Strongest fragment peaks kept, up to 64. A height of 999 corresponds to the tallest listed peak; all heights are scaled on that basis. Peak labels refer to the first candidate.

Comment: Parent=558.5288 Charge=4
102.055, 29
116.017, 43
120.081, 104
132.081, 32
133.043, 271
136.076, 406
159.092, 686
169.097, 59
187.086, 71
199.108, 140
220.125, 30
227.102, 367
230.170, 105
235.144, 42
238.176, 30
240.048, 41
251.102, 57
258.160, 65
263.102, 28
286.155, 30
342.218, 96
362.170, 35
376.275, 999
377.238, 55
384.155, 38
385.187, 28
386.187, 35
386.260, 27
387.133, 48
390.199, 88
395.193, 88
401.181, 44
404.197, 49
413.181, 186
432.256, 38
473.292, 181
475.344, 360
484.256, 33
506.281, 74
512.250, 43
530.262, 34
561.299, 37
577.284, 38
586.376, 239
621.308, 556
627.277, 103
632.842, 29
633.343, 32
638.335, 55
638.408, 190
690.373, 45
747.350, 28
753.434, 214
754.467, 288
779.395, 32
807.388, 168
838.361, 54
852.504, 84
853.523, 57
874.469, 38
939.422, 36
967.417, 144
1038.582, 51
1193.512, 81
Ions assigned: 376.275 (y1) | 475.344 (y2) | 238.176 (y2++) | 638.408 (y3) | 753.434 (y4) | 852.504 (y5) | 1038.582 (y6) | 632.842 (y8++) | 377.238 (b1) | 506.281 (b2) | 621.308 (b3) | 807.388 (b4) | 967.417 (b5) | 1193.512 (b7) | 779.395 (a4) | 939.422 (a5) | 199.108 (int. PE-CO) | 227.102 (int. PE) | 258.160 (int. WV-CO) | 286.155 (int. WV) | 387.133 (int. C[Carbamidomethyl]PE) | 401.181 (int. WVD) | 413.181 (int. PEW) | 512.250 (int. PEWV) | 627.277 (int. PEWVD) | 102.055 (E immonium) | 120.081 (F immonium) | 133.043 (C(cam) immonium) | 136.076 (Y immonium) | 159.092 (W immonium) | 230.170 (tag ion) | 633.343 (y8++ iso1)
First choice: [TMT6plex]-FEDWC[Carbamidomethyl]PEWVDYVK[TMT6plex]
ID confidence: confident
Bond coverage: 11 of 12 | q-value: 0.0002 | Protein's organism: Oceanidesulfovibrio marinus | Precursor neutral mass: 2230.086 Da | Residues whose order the peaks leave open: P6-E7

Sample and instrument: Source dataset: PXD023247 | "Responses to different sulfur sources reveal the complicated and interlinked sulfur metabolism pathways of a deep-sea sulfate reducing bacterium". The specimen is from Oceanidesulfovibrio marinus. Conditions of this sample: run type: fraction series; strain: CS1; material: cells. The protein sample was treated with trypsin for digestion. Spectra were acquired by HCD fragmentation; the instrument was Q Exactive Plus.